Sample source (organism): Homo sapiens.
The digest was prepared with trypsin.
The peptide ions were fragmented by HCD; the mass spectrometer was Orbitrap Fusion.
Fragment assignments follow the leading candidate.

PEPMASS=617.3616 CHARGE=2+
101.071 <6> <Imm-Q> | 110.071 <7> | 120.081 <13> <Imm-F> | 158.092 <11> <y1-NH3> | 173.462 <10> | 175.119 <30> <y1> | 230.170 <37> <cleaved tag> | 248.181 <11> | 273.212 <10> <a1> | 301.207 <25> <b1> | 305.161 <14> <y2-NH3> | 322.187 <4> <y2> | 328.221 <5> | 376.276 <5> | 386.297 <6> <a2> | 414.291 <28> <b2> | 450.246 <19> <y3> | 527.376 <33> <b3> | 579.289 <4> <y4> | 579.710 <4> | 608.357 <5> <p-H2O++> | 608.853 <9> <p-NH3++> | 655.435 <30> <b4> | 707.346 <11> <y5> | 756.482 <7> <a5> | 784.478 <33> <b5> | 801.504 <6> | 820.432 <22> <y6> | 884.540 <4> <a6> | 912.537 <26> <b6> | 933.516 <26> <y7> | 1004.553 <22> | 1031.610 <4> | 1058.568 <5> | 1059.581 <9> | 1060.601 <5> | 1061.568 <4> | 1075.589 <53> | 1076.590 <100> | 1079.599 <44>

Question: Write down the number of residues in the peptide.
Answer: 8 amino acid residues.

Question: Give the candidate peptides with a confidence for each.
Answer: [TMT6plex]-ALLQEQFR
Estimated confidence: 99%
Not ruled out: n/a

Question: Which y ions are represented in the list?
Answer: y1, y2, y3, y4, y5, y6 and y7.

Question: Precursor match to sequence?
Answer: Referenced to the computed m/z of 617.3613, the error is +0.5 ppm.

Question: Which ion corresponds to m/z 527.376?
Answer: m/z 527.376 is assigned as b3, that is, the first 3 residues (ALL), charge 1+.

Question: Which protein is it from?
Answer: ATP-binding cassette sub-family F member 3 (ABCF3, Q9NUQ8), residues 697 to 704.